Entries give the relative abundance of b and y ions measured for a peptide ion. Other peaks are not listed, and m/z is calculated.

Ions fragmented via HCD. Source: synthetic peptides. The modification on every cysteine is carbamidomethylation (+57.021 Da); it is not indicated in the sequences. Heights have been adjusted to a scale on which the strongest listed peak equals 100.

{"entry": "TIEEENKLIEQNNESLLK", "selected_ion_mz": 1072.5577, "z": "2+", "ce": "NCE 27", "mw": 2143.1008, "peaks": {"147.11": [12, "y1"],"215.14": [11, "b2"],"260.20": [22, "y2"],"344.18": [8, "b3"],"373.28": [12, "y3"],"460.31": [26, "y4"],"473.22": [11, "b4"],"589.36": [5, "y5"],"602.27": [13, "b5"],"703.40": [9, "y6"],"714.91": [5, "y12²⁺"],"716.31": [11, "b6"],"771.93": [17, "y13²⁺"],"778.38": [5, "b13²⁺"],"817.44": [24, "y7"],"836.45": [17, "y14²⁺"],"842.90": [13, "b14²⁺"],"844.40": [19, "b7"],"886.42": [8, "b15²⁺"],"900.97": [39, "y15²⁺"],"942.96": [6, "b16²⁺"],"945.50": [38, "y8"],"957.49": [54, "b8"],"965.49": [53, "y16²⁺"],"999.50": [8, "b17²⁺"],"1022.03": [6, "y17²⁺"],"1070.57": [70, "b9"],"1074.54": [100, "y9"],"1187.63": [66, "y10"],"1199.62": [27, "b10"],"1300.71": [65, "y11"],"1327.67": [9, "b11"],"1428.81": [17, "y12"],"1441.72": [6, "b12"],"1542.85": [15, "y13"],"1555.76": [6, "b13"],"1671.89": [5, "y14"],"1684.80": [11, "b14"],"1771.83": [3, "b15"],"1800.93": [4, "y15"],"1884.92": [7, "b16"],"1929.98": [3, "y16"],"1998.00": [3, "b17"]}}

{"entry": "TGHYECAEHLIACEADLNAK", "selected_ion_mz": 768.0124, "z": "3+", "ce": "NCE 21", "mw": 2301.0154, "peaks": {"296.14": [30, "b3"],"332.19": [10, "y3"],"445.28": [20, "y4"],"459.20": [10, "b4"],"543.21": [50, "b9²⁺"],"599.75": [100, "b10²⁺"],"631.34": [10, "y6"],"656.29": [90, "b11²⁺"],"691.81": [70, "b12²⁺"],"760.38": [30, "y7"],"771.83": [10, "b13²⁺"],"920.41": [30, "y8"],"922.42": [30, "y16²⁺"],"929.38": [20, "b16²⁺"],"991.45": [70, "y9"],"1003.95": [40, "y17²⁺"],"1104.54": [30, "y10"]}}

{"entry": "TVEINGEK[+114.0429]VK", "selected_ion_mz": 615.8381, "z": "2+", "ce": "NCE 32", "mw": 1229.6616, "peaks": {"147.11": [12, "y1"],"201.12": [70, "b2"],"246.18": [5, "y2"],"330.17": [47, "b3"],"443.25": [3, "b4"],"451.26": [1, "y7²⁺"],"488.32": [19, "y3"],"515.78": [1, "y8²⁺"],"565.31": [2, "y9²⁺"],"614.31": [3, "b6"],"617.36": [8, "y4"],"674.38": [39, "y5"],"788.43": [88, "y6"],"901.51": [55, "y7"],"1030.55": [100, "y8"]}}

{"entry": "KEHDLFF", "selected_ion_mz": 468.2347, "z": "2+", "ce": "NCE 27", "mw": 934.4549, "peaks": {"166.09": [100, "y1"],"255.62": [7, "b4²⁺"],"258.14": [4, "b2"],"312.16": [25, "b5²⁺"],"313.15": [55, "y2"],"385.70": [72, "b6²⁺"],"395.20": [11, "b3"],"510.23": [31, "b4"],"623.31": [93, "b5"],"770.38": [72, "b6"]}}